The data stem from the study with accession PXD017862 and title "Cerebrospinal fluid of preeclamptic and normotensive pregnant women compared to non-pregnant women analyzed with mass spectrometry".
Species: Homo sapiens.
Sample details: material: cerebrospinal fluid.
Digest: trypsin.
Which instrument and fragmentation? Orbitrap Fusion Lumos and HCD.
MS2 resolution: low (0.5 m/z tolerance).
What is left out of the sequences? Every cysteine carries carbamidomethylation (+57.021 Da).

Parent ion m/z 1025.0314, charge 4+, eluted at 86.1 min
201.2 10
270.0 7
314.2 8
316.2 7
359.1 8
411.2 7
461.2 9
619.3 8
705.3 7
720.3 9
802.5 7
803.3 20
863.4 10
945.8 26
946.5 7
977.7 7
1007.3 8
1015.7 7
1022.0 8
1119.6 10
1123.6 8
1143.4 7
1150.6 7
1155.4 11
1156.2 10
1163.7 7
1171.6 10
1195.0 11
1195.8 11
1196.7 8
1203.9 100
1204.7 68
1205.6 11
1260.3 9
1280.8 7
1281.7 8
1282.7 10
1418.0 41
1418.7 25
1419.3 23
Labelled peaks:
m/z 619.3: y5
m/z 863.4: y7
m/z 1123.6: y9
m/z 1155.4: y19^2
m/z 1203.9: y20^2
m/z 1260.3: y21^2
m/z 1418.0: y24^2
m/z 945.8: y24^3
m/z 359.1: b4
m/z 270.0: b3-18
m/z 1007.3: b20^2 or y26^3
m/z 1195.0: b23^2 or y20-18^2
Plausible peptides: {"GTEAAGAMFLEAIPMSIPPEVKFNKPFVFLMIEQNTK selected as M+1": "85%", "something else": "15%"}
Calculated mass: 4095.0923 Da
Neutral mass: 4096.096 Da (M+1 peak)
Order not fixed by the main ion series: G1-A4, A5-I13, P14-S16, P19-V28, F29-L30, M31-I32, E33-K37